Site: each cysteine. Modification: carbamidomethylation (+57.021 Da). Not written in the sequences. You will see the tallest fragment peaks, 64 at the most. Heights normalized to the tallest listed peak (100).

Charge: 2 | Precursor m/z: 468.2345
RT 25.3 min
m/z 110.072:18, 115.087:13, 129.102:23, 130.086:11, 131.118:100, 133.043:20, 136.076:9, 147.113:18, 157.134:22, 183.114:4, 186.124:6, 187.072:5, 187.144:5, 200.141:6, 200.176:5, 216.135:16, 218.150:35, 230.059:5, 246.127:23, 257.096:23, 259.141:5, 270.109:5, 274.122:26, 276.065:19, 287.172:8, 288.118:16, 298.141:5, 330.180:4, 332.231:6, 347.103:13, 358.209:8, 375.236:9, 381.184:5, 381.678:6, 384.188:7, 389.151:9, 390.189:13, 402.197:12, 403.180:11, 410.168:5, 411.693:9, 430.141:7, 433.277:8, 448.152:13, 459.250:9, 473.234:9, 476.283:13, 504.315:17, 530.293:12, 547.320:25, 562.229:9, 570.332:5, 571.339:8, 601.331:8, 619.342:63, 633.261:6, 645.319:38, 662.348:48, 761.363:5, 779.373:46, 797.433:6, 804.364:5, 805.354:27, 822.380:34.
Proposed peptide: LCDATR(cit)AK
Conf.: 90%
Chemical formula: C37H66N12O14S | Calculated monoisotopic mass: 934.4542 Da | Matched intensity: 47% | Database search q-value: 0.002 | Neutral mass: 934.454 Da | Residues the ladder does not order: none
Marked peaks: 129.102: y1-H2O; 130.086: y1-NH3; 133.043: Imm-C(cam); 147.113: y1; 200.141: y2-H2O; 218.150: y2; 246.127: a2; 270.109: internal DAT-H2O; 274.122: b2; 288.118: internal DAT; 330.180: internal ATR(cit); 347.103: internal CDA; 358.209: y3-NH3; 375.236: y3; 389.151: b3; 403.180: y7-NH3++; 411.693: y7++; 448.152: internal CDAT; 476.283: y4; 530.293: y5-NH3; 547.320: y5; 645.319: y6-NH3; 662.348: y6; 804.364: y7-H2O; 805.354: y7-NH3; 822.380: y7

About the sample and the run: The peptides result from digestion with trypsin. Spectra were recorded on Q Exactive using HCD fragmentation.